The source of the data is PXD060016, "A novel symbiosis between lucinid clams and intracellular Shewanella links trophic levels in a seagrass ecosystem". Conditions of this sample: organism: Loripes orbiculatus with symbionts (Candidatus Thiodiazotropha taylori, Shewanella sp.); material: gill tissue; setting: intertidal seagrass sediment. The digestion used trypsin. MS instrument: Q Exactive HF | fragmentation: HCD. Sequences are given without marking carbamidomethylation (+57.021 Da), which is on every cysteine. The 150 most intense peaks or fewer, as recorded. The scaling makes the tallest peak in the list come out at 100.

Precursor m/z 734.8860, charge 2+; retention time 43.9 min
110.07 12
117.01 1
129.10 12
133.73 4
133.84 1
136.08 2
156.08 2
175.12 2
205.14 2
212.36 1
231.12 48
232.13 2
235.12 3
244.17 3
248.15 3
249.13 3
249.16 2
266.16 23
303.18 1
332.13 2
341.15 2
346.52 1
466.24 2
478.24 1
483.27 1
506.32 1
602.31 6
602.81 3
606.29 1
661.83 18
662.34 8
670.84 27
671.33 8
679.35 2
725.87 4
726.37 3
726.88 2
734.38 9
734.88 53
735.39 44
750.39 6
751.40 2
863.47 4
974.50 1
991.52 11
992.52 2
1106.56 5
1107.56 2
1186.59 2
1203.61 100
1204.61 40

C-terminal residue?
Residue: arginine (R).

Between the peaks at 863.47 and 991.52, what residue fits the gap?
Here the gap is 128.05, a match for glutamine (Q) with its residue mass of 128.06.

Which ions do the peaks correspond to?
175.12 [y1] | 303.18 [y3] | 466.24 [y4] | 679.35 [y6] | 750.39 [y7] | 863.47 [y8] | 991.52 [y9] | 1106.56 [y10] | 1203.61 [y11] | 602.31 [y11++] | 670.84 [y12++] | 266.16 [b2] | 478.24 [b4] | 606.29 [b5] | 974.50 [y9-NH3] | 661.83 [y12-H2O++] | 248.15 [b2-H2O] | 249.13 [b2-NH3] | 725.87 [precursor-H2O++] | 734.88 [precursor++] | 235.12 [int HP] | 110.07 [H immonium] | 136.08 [Y immonium] | 602.81 [y11++ isotope] | 662.34 [y12-H2O++ isotope] | 726.37 [precursor-H2O++ isotope] | 735.39 [precursor++ isotope] | 751.40 [y7 isotope] | 992.52 [y9 isotope] | 1107.56 [y10 isotope] | 1204.61 [y11 isotope]

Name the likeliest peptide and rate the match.
1) KHPDQIANVYAGR, probability 0.99

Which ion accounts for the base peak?
The m/z 1203.61 peak is y11, meaning the last 11 residues (PDQIANVYAGR), charge 1+.